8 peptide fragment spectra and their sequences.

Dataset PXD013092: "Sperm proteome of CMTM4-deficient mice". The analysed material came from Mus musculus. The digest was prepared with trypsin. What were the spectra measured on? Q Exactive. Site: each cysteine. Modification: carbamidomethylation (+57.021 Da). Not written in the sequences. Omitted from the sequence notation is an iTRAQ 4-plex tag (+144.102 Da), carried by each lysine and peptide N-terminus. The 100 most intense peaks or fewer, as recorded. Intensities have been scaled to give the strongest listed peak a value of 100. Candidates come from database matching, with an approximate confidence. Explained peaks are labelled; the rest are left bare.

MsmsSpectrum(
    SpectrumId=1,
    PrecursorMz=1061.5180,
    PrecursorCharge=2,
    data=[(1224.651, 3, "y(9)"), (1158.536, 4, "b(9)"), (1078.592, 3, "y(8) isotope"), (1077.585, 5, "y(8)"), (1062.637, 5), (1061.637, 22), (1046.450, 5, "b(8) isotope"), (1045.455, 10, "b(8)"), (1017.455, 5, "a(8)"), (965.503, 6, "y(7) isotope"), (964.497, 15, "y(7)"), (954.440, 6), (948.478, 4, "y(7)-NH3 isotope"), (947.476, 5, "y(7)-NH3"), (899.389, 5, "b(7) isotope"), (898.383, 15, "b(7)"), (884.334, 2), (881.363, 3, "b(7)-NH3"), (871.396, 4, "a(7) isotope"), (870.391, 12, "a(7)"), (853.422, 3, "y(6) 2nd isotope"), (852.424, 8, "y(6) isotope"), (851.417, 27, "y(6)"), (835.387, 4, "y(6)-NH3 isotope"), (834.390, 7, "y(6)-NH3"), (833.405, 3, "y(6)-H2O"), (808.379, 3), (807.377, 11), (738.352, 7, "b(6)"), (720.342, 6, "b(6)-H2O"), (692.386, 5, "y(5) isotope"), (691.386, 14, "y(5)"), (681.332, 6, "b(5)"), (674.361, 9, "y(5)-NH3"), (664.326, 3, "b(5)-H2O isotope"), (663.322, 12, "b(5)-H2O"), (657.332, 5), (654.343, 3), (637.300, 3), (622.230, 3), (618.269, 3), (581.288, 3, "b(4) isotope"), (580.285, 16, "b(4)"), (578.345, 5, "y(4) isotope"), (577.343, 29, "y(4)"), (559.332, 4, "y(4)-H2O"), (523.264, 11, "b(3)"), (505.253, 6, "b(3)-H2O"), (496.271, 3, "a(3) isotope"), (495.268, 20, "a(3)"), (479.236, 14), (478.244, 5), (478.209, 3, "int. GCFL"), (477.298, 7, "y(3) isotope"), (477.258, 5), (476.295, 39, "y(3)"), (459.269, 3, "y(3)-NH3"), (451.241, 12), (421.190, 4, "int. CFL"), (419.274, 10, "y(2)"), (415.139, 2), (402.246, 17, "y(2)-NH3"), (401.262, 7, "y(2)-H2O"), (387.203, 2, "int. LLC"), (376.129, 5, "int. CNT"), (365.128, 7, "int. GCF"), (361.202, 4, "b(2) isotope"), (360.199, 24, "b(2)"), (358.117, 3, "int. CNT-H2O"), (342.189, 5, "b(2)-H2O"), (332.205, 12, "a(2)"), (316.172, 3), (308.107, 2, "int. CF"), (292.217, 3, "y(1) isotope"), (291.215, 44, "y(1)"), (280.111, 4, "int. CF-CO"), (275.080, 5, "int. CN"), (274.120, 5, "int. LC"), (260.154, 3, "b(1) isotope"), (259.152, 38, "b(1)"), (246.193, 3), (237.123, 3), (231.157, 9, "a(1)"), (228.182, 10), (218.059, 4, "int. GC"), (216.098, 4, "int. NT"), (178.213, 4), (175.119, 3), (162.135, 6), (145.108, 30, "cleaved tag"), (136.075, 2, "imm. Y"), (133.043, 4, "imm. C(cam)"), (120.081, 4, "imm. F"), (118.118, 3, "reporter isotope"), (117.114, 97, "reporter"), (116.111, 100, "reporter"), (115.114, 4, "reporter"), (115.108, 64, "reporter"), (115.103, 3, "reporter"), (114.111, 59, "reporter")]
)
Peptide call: NTYGTGCFLLCNTGQK
Probability correct: 99%
Organism: Mus musculus

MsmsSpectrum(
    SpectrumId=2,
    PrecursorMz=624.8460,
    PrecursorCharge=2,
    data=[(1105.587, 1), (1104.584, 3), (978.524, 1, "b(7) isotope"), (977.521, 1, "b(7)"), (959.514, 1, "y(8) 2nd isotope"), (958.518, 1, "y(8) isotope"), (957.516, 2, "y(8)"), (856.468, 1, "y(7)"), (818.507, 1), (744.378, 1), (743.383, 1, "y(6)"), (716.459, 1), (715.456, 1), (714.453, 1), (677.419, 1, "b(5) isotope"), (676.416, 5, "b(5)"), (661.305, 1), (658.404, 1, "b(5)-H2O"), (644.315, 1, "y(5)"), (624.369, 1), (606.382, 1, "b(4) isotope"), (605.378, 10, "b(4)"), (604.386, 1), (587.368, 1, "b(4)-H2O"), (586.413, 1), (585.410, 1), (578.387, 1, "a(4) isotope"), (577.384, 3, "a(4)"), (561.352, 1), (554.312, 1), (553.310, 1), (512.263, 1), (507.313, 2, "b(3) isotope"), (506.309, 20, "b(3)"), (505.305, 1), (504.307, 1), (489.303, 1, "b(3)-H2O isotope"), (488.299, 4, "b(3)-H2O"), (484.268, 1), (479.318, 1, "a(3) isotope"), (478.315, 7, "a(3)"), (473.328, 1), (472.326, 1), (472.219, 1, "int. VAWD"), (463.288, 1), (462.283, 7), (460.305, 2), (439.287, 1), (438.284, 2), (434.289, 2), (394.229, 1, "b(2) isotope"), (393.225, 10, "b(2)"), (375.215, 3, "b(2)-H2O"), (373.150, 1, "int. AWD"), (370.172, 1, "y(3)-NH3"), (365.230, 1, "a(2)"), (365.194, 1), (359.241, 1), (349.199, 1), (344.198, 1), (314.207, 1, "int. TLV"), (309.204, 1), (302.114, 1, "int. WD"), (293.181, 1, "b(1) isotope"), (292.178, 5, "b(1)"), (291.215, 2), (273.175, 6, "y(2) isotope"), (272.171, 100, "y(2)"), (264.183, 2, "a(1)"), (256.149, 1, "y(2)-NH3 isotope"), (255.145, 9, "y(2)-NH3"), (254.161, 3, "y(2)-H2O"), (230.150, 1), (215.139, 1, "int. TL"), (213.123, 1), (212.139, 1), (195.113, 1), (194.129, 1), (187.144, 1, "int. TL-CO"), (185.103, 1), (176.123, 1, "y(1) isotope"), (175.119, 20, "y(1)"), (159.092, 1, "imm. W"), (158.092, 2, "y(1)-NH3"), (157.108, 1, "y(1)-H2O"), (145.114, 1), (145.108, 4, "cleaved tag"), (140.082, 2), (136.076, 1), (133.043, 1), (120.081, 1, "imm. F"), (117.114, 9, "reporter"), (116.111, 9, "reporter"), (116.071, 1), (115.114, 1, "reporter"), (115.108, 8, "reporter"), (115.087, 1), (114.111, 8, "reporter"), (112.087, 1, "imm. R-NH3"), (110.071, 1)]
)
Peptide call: FTLVAWDPR
Probability correct: 99%
Organism: Mus musculus

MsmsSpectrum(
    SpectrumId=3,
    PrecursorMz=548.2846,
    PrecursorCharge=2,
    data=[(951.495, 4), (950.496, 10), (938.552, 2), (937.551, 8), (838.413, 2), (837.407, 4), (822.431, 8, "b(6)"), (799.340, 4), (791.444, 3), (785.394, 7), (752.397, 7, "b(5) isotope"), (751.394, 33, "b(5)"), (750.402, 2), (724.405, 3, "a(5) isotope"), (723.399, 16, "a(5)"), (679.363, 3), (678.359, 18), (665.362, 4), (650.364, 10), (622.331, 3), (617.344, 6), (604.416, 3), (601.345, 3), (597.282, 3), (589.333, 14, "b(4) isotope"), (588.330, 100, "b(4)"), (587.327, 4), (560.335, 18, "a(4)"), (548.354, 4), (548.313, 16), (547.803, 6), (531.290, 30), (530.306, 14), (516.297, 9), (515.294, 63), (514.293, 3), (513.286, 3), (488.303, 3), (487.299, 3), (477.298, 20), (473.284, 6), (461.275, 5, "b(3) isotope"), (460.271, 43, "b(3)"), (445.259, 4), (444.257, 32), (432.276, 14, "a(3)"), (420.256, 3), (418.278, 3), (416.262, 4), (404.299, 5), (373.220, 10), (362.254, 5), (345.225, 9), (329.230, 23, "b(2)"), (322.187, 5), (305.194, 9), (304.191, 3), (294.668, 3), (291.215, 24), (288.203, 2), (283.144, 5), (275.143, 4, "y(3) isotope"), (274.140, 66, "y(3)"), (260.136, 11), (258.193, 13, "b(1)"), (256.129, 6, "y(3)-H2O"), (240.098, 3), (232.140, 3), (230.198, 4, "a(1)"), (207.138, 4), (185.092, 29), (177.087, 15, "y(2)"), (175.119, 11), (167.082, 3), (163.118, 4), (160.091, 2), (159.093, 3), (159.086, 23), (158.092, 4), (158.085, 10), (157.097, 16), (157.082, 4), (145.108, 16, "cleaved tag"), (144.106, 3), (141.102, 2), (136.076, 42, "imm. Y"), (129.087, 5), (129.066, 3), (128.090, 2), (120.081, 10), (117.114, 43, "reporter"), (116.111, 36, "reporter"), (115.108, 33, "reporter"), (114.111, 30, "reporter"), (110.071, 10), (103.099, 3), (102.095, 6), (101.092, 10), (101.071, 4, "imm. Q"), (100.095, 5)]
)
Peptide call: LAMQYAPSA
Probability correct: 99%
Organism: Mus musculus

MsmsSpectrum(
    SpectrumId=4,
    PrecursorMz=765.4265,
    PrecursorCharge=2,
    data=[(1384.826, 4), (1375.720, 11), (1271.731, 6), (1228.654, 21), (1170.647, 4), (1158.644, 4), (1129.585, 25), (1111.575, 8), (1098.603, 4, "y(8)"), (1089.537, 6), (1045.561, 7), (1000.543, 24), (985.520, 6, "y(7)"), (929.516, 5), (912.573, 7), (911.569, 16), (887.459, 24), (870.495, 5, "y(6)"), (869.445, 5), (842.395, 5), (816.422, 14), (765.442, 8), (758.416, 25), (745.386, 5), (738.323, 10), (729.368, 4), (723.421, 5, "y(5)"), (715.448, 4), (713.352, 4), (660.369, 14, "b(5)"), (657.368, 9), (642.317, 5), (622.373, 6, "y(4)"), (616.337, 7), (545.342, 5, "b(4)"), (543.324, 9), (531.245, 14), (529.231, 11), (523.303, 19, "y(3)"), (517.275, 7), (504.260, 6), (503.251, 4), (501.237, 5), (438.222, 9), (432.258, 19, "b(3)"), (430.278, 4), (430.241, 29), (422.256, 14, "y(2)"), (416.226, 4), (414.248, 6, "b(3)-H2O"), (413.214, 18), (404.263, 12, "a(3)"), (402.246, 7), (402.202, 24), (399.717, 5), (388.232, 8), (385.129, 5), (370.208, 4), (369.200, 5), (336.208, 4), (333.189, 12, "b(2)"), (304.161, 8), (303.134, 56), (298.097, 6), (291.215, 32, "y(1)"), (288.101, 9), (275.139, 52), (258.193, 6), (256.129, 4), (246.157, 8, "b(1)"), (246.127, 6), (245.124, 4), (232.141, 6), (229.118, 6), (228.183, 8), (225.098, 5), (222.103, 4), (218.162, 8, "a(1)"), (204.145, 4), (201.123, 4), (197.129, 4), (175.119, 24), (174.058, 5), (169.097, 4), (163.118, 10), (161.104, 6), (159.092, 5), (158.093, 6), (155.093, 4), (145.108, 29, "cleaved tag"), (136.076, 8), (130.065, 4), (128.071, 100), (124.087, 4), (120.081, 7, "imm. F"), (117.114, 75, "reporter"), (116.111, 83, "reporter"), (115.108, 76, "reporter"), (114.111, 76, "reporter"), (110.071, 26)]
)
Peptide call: TSVIDFTVTMK
Probability correct: 99%
Organism: Mus musculus

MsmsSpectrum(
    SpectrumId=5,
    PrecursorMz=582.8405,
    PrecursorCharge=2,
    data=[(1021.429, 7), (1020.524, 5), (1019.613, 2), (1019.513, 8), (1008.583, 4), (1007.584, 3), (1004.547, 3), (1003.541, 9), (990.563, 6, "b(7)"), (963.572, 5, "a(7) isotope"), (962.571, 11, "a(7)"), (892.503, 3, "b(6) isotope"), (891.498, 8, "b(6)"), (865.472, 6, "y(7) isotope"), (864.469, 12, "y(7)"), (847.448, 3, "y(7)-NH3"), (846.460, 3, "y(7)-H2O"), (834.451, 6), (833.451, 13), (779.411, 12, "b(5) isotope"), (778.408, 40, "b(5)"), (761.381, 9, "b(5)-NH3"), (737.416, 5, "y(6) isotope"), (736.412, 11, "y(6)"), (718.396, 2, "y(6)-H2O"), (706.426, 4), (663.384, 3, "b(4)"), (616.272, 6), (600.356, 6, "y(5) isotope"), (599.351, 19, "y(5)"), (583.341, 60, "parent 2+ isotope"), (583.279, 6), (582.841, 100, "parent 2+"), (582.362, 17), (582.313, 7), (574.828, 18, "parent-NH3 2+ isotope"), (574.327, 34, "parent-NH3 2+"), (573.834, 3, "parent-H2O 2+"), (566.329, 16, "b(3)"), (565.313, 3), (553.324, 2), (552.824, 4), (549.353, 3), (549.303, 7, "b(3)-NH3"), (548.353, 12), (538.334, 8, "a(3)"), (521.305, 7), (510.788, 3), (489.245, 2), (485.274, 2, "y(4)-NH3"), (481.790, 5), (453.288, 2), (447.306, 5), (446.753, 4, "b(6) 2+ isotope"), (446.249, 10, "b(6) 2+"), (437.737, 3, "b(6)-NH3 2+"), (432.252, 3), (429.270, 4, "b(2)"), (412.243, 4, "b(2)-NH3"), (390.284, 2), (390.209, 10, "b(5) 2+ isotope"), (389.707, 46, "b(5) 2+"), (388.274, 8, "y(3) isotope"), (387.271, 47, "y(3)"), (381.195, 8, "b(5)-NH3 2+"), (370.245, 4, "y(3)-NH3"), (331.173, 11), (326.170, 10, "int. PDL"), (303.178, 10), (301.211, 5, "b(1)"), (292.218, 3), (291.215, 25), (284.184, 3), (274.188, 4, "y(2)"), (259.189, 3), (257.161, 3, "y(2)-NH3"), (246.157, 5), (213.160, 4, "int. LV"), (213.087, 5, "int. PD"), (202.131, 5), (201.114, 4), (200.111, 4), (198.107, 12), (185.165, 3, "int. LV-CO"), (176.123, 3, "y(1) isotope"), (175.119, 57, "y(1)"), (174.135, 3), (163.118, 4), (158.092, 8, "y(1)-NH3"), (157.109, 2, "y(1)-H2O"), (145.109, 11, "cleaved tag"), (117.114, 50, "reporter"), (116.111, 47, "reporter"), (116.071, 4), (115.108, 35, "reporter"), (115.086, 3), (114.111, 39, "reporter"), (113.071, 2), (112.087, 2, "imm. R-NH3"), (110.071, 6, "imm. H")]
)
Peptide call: RQHPDLVR
Probability correct: 99%
Organism: Mus musculus

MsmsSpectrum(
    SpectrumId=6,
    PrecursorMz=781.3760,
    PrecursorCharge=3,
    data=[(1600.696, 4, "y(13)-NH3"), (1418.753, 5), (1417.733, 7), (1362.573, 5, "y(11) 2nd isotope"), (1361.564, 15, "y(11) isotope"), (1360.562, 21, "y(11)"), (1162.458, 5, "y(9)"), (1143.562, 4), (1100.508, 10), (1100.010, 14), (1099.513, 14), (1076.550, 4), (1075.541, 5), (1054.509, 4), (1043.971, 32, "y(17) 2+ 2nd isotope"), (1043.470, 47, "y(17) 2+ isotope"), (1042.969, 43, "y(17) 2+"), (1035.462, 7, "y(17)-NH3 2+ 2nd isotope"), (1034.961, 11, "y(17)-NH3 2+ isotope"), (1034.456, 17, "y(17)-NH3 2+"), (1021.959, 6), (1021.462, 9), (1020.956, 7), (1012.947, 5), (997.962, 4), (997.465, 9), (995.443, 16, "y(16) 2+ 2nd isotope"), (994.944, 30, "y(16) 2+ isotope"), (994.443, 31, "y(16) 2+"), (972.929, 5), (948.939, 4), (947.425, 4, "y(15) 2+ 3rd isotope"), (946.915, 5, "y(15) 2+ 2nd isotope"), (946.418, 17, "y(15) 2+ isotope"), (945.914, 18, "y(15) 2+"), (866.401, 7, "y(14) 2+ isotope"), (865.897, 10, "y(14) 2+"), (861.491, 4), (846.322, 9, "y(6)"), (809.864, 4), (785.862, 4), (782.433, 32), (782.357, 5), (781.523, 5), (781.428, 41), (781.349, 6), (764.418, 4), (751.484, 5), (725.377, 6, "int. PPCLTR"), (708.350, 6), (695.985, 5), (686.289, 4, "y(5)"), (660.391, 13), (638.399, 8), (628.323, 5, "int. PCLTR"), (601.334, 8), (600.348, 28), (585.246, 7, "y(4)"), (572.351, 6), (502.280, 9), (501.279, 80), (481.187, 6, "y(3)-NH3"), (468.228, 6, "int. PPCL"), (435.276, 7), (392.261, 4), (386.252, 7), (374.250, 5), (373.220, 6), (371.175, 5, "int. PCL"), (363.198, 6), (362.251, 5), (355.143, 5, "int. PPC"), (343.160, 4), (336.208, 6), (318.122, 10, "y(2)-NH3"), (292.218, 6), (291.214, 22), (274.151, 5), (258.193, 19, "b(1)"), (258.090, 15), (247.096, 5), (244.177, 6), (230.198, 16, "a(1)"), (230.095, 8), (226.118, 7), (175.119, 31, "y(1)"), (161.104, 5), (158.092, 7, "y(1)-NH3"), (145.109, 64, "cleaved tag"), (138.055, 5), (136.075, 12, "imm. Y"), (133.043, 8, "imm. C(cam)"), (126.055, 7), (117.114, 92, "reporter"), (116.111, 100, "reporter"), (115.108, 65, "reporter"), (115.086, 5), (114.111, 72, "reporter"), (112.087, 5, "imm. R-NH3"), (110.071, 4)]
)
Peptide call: LPPCLTRPTSTQCTSYCR
Probability correct: 99%
Organism: Mus musculus

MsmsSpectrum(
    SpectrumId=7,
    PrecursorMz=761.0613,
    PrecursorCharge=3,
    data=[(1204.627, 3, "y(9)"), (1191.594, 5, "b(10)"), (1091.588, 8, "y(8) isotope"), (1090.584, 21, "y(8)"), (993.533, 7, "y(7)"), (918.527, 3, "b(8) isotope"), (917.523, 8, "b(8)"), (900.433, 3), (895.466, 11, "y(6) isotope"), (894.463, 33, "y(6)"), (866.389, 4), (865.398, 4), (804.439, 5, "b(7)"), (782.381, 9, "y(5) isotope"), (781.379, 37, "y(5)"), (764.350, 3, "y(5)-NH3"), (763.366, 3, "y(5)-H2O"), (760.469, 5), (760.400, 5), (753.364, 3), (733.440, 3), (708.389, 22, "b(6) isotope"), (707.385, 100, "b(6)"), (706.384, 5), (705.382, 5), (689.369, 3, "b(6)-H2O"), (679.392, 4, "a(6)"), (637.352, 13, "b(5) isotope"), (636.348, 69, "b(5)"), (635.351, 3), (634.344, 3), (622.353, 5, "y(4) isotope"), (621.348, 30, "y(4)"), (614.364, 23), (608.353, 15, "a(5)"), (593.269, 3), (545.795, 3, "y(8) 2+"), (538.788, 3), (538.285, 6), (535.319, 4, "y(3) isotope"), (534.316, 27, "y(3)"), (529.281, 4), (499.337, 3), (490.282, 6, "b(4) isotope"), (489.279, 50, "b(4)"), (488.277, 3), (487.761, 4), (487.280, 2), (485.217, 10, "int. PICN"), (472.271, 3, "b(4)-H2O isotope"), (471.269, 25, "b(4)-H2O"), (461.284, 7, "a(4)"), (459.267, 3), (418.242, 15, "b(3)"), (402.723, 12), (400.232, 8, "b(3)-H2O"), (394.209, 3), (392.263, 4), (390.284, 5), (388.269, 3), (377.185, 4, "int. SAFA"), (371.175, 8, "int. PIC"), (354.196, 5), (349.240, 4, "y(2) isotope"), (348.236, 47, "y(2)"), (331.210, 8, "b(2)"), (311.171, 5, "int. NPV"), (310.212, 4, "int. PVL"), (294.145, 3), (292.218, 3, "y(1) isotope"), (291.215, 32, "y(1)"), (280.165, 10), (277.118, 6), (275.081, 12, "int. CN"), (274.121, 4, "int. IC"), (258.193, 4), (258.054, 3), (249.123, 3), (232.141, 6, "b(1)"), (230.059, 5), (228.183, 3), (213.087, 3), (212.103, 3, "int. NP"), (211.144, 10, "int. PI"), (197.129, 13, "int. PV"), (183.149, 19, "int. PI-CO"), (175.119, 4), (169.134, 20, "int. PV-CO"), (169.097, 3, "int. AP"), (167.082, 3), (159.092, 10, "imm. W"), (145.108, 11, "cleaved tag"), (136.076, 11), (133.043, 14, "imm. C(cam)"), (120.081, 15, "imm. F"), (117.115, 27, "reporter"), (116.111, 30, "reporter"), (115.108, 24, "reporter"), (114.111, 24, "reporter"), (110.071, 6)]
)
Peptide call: SVSAFAPICNPVLCSWGK
Probability correct: 99%
Organism: Mus musculus

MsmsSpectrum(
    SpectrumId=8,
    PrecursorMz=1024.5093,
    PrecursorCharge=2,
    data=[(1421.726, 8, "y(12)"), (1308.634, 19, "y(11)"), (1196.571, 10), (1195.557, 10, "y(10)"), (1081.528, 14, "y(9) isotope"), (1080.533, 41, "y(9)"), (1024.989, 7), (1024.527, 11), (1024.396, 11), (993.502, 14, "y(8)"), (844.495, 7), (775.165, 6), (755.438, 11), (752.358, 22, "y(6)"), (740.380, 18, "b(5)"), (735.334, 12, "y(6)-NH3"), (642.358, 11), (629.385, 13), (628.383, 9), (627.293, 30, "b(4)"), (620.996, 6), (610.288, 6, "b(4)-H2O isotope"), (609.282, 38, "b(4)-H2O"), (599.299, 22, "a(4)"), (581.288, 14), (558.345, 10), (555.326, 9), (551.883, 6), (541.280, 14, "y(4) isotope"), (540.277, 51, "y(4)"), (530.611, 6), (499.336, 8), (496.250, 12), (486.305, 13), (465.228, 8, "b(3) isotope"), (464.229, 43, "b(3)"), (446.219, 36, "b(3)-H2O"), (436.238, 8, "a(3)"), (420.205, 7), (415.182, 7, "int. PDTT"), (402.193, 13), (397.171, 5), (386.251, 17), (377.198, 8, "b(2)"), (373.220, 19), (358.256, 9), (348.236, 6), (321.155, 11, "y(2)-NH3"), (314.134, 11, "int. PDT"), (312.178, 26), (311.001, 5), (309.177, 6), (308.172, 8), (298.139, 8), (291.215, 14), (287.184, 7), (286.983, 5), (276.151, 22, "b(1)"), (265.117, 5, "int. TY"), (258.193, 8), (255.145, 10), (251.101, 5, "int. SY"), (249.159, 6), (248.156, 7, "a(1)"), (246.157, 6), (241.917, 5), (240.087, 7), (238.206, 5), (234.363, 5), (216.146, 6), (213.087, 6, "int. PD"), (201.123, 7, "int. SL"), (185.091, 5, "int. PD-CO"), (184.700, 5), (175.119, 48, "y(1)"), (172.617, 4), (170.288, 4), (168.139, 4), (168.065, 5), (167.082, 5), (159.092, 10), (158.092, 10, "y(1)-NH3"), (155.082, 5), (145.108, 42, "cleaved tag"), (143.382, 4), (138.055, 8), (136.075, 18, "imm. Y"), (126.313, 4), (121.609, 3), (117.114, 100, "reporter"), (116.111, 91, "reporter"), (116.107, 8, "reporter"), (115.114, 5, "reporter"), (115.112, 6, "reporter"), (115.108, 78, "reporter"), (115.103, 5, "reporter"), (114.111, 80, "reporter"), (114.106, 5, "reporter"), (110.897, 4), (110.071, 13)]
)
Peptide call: MTSYIIDSLQPDTTYR
Probability correct: 99%
Organism: Mus musculus